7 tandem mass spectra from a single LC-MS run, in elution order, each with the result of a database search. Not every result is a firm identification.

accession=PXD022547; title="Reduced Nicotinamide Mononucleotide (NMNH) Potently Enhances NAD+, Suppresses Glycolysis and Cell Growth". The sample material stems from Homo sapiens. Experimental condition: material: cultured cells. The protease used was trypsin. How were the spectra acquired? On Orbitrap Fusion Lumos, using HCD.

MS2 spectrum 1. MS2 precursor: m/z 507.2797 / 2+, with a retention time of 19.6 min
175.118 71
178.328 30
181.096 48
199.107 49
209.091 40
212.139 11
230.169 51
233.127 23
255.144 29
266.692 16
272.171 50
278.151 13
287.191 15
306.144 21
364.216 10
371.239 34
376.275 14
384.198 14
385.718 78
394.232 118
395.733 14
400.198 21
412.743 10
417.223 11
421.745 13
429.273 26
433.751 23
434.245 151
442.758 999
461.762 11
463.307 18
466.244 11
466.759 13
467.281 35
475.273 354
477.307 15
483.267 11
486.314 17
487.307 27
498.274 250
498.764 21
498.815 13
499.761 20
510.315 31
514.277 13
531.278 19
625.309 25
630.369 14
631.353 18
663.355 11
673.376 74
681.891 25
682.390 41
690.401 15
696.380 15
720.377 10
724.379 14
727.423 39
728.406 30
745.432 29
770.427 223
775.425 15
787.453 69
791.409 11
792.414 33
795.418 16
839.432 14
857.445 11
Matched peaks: y1 +R = 175.118; y2 +P = 272.171; y3 +V = 371.239; y5 +YR = 690.401; y6 +P = 787.453; y6^2 = 394.232; y7^2 +P = 442.758; b7 = 839.432; y2-NH3 = 255.144; y4-NH3 = 510.315; y5-NH3 = 673.376; y6-NH3 = 770.427; y6-NH3^2 = 385.718; y7-NH3^2 = 434.245; b2-H2O = 209.091; b3-H2O = 306.144; b5-H2O = 625.309; b6-H2O = 724.379; a2 = 199.107; prec-H2O^2 = 498.274; prec-NH3^2 = 498.764; PYR internal = 417.223; PPYR internal = 514.277
Candidates:
  EPPYRVPR | very high, 99%
Mods: none

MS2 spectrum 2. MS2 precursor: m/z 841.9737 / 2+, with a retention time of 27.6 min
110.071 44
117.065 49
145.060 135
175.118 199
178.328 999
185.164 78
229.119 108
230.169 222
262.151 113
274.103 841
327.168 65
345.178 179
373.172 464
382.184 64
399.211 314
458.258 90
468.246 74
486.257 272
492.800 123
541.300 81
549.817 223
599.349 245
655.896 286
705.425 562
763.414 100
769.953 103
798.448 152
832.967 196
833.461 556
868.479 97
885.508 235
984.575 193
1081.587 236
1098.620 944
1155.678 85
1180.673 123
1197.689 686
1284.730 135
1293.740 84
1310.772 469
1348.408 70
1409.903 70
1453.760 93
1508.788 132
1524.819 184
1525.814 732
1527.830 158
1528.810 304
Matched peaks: y1 +R = 175.118; y2 +S = 262.151; y3 +H = 399.211; y5 +K[TMT6plex]E = 885.508; y6 +V = 984.575; y6^2 = 492.800; y7 +N = 1098.620; y7^2 = 549.817; y8 +V = 1197.689; y8^2 = 599.349; y9 +L = 1310.772; y9^2 = 655.896; y10^2 +V = 705.425; y11^2 +E = 769.953; b2 +SG = 145.060; b3 +E = 274.103; b4 +V = 373.172; b5 +L = 486.257; b8 +VNV = 798.448; b9 +K[TMT6plex] = 1155.678; b10 +E = 1284.730; y3-NH3 = 382.184; y5-NH3 = 868.479; y7-NH3 = 1081.587; y7-NH3^2 = 541.300; y8-NH3 = 1180.673; y9-NH3 = 1293.740; b5-H2O = 468.246; a2 = 117.065; a4 = 345.178; a5 = 458.258; prec-H2O^2 = 832.967; prec-NH3^2 = 833.461; EV internal = 229.119; imm H = 110.071; intact tag = 230.169
Candidates:
  SGEVLVNVK[TMT6plex]EHSR | very high, 99%
Mods: a TMT 6/10/11-plex tag on K9

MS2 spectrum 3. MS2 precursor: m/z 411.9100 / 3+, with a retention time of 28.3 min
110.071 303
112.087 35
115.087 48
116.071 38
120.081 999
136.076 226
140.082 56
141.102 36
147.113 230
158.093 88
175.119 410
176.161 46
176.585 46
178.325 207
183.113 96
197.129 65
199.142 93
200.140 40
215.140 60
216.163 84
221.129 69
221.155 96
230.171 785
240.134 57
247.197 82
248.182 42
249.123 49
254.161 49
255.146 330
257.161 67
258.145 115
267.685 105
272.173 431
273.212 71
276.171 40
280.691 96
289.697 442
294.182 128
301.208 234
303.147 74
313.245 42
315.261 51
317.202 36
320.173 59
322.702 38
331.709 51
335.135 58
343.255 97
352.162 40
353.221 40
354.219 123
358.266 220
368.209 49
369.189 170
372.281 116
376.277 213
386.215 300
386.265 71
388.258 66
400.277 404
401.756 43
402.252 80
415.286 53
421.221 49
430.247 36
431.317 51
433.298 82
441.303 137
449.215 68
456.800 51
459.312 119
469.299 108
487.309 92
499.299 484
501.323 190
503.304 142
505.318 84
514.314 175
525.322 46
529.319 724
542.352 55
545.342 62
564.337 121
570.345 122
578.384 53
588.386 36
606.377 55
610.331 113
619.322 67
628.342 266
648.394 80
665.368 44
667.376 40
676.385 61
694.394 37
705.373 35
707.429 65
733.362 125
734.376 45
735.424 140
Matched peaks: y1 +R = 175.119; y2 +P = 272.173; y3 +N = 386.215; y4 +I = 499.299; y5 +E = 628.342; b2 +K[TMT6plex]T = 459.312; b3 +F = 606.377; b4 +E = 735.424; y1-NH3 = 158.093; y2-H2O = 254.161; y2-NH3 = 255.146; y3-NH3 = 369.189; y5-H2O = 610.331; b2-H2O = 441.303; b2-H2O^2 = 221.155; a2 = 431.317; a3 = 578.384; a4 = 707.429; imm R-NH3 = 112.087; imm F = 120.081; intact tag = 230.171
Candidates:
  K[TMT6plex]TFEINPR | moderate, 65%
  [TMT6plex]-KTFEINPR | very low, 25%
Same sequence; the site is what is uncertain.

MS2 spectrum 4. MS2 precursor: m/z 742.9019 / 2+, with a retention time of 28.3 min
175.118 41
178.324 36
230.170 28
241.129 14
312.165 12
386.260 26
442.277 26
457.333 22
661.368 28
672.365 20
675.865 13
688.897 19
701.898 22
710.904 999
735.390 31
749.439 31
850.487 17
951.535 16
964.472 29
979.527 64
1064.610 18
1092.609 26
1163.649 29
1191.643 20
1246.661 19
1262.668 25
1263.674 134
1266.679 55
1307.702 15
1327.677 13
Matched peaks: y1 +R = 175.118; b2 +VK[TMT6plex] = 457.333; b4 +YE = 749.439; b5 +T = 850.487; b6 +E = 979.527; b7 +L = 1092.609; b8 +A = 1163.649; y4-CH4SO = 442.277; y6-CH4SO = 672.365; y8-CH4SO = 964.472; a6 = 951.535; prec-CH4SO^2 = 710.904; intact tag = 230.170
Candidates:
  VK[TMT6plex]YETELAM[Oxidation]R | high, 90%
Mods: a TMT 6/10/11-plex tag on K2 and oxidation on M9

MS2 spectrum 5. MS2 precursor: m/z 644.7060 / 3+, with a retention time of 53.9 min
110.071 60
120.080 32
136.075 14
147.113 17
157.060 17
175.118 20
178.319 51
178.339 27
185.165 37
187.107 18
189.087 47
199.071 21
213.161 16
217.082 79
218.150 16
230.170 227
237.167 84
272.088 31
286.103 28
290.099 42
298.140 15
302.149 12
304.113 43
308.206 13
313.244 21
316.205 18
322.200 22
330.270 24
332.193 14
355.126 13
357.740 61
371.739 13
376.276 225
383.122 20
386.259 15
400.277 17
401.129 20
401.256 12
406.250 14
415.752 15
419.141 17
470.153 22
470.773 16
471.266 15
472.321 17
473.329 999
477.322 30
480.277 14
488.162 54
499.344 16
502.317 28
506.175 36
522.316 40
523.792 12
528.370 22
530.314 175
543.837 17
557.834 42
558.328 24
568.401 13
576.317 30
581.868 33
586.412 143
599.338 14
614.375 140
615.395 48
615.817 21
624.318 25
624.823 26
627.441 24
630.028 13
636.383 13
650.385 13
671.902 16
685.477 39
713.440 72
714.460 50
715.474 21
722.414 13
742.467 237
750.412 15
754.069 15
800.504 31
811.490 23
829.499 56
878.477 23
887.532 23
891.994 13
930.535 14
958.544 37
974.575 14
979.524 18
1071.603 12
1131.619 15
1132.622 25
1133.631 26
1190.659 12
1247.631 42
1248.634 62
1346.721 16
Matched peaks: y1 +K[TMT6plex] = 376.276; y2 +P = 473.329; y2^2 = 237.167; y3 +L = 586.412; y4 +V = 685.477; y5 +D = 800.504; y6 +S = 887.532; y7 +S = 974.575; y9 +SE = 1190.659; b3 +DGK[TMT6plex] = 530.314; b4^2 +L = 322.200; b5 +V = 742.467; b5^2 = 371.739; b6 +S = 829.499; b7 +E = 958.544; b9 +SS = 1132.622; b10 +D = 1247.631; b10^2 = 624.318; b11 +V = 1346.721; y3-H2O = 568.401; b6-H2O = 811.490; b6-H2O^2 = 406.250; b7-H2O^2 = 470.773; b7-NH3^2 = 471.266; b10-NH3^2 = 615.817; a3 = 502.317; LV-CO internal = 185.165; VS internal = 187.107; SE-CO internal = 189.087; SE-H2O internal = 199.071; LV internal = 213.161; SE internal = 217.082; SSD-H2O internal = 272.088; SES-H2O internal = 286.103; SSD internal = 290.099; SES internal = 304.113; ESSD internal = 419.141; GK[TMT6plex]L internal = 528.370; GK[TMT6plex]LV internal = 627.441; intact tag = 230.170; b10^2 isotope = 624.823; b9 isotope = 1133.631; b10 isotope = 1248.634
Candidates:
  DGK[TMT6plex]LVSESSDVLPK[TMT6plex] | very high, 99%
Mods: a TMT 6/10/11-plex tag on K3 and a TMT 6/10/11-plex tag on K14

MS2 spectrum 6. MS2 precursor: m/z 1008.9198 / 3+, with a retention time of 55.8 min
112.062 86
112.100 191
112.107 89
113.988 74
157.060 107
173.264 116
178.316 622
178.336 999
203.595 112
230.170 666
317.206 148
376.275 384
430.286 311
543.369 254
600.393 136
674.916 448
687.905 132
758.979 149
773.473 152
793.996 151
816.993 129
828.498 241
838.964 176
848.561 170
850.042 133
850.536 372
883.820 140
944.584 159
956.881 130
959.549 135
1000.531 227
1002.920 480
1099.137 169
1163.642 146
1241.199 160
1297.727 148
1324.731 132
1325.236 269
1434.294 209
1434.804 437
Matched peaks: y1 +K[TMT6plex] = 376.275; y3 +K[TMT6plex]D = 848.561; y17^2 = 1241.199; y18^2 +I = 1297.727; b1 +[TMT6plex]-S = 317.206; b2 +L = 430.286; b3 +I = 543.369; b4 +G = 600.393; b6 +VE = 828.498; b8^2 +YK[TMT6plex] = 674.916; b19^2 = 1324.731; prec-NH3^3 = 1002.920; intact tag = 230.170; b19^2 isotope = 1325.236
Candidates:
  [TMT6plex]-SLIGVEYK[TMT6plex]PVSATGAEDK[TMT6plex]DK[TMT6plex] selected as M+1 | high, 90%
Mods: a TMT 6/10/11-plex tag on the N-terminus, a TMT 6/10/11-plex tag on K8, a TMT 6/10/11-plex tag on K18 and a TMT 6/10/11-plex tag on K20

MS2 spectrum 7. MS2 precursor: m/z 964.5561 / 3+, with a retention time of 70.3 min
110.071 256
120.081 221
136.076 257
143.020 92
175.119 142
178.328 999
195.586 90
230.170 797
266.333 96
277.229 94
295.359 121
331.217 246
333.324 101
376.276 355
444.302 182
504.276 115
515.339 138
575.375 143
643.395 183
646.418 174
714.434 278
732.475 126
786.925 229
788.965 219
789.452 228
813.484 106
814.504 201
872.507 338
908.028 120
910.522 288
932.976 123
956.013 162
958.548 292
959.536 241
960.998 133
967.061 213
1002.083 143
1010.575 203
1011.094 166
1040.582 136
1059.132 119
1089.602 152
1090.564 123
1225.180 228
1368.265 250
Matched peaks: y1 +K[TMT6plex] = 376.276; y3 +QA = 575.375; y4 +A = 646.418; y6 +PE = 872.507; y7 +S = 959.536; b1 +[TMT6plex]-T = 331.217; b2 +I = 444.302; b3 +A = 515.339; b4 +Q = 643.395; b5 +A = 714.434; b11^2 = 788.965; prec-NH3^3 = 958.548; imm Y = 136.076; intact tag = 230.170
Candidates:
  [TMT6plex]-TIAQAVYGAK[TMT6plex]DIELSPEAQAK[TMT6plex] selected as M+1 | very high, 99%
Mods: a TMT 6/10/11-plex tag on the N-terminus, a TMT 6/10/11-plex tag on K10 and a TMT 6/10/11-plex tag on K21